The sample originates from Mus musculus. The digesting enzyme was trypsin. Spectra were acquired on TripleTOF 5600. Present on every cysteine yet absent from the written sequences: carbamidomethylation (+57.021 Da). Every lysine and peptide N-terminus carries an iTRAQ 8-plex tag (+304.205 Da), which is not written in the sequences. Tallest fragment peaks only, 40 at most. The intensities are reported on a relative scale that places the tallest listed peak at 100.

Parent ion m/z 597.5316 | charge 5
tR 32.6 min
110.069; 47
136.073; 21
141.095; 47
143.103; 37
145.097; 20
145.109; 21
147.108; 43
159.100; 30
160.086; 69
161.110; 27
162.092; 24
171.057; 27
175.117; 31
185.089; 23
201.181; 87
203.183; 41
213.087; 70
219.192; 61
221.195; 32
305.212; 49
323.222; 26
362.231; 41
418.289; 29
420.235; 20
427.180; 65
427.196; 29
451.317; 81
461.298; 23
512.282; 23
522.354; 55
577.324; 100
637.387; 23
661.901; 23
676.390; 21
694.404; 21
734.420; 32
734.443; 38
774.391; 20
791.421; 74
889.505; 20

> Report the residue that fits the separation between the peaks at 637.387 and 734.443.
With a residue mass of 97.053, proline (P) matches the gap of 97.056.

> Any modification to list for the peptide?
No reportable modification.

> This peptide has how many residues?
Peptide length = 19 residues.

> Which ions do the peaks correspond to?
| m/z | ion |
|---|---|
| 305.212 | intact tag |
| 362.231 | b1 |
| 427.180 | internal PDVD |
| 451.317 | y1 |
| 522.354 | y2 |
| 577.324 | b3 |
| 637.387 | y3 |
| 661.901 | b7++ |
| 676.390 | b4 |
| 734.443 | y4 |
| 774.391 | b5-NH3 |
| 791.421 | b5 |

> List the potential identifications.
GTNVDVKVPDVDLECPDAK
Assignment confidence: near certain, 99%
Alternative assignments: -

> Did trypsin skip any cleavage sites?
Yes, 1: after K7.

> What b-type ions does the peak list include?
b1, b3, b4, b5 and b7.

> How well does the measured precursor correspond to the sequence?
The m/z calculates to 597.5293, so the error is +3.9 ppm.